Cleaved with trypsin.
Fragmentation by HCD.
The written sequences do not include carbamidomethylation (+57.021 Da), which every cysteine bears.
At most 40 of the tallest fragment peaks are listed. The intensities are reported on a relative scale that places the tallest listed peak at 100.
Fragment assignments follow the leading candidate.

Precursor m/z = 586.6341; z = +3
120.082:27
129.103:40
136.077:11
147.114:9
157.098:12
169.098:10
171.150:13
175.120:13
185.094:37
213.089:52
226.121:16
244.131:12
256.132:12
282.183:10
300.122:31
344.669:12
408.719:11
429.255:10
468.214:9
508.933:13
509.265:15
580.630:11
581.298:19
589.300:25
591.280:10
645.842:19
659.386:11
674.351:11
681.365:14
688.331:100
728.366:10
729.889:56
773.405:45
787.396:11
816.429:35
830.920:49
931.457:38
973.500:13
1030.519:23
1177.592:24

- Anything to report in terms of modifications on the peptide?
  Negative.

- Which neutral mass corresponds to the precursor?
  The neutral mass is 1756.880 Da, from (m/z − 1.00728) × 3.

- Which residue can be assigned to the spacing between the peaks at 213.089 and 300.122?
  gap=87.033; residue=serine (S); residue mass=87.032

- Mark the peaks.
  175.120 is y1 +R; 591.280 is y5; 688.331 is y6 +P; 344.669 is y6^2; 816.429 is y7 +K; 408.719 is y7^2; 931.457 is y8 +D; 1030.519 is y9 +V; 1177.592 is y10 +F; 589.300 is y10^2; 645.842 is y11^2 +L; 681.365 is y12^2 +A; 729.889 is y13^2 +P; 773.405 is y14^2 +S; 830.920 is y15^2 +D; 213.089 is b2 +PD; 300.122 is b3 +S; 468.214 is b5 +PA; 581.298 is b6 +L; 728.366 is b7 +F; 185.094 is a2; 580.630 is parent-18^3; 169.098 is int. PA; 244.131 is int. DK; 256.132 is int. SPA; 282.183 is int. PAL; 429.255 is int. PALF; 120.082 is imm F

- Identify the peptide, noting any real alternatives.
  PDSPALFVDKPTEGER
Confidence: confident, 99%

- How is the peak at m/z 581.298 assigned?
  What appears at m/z 581.298 is b6, namely the first 6 residues (PDSPAL), charge 1+.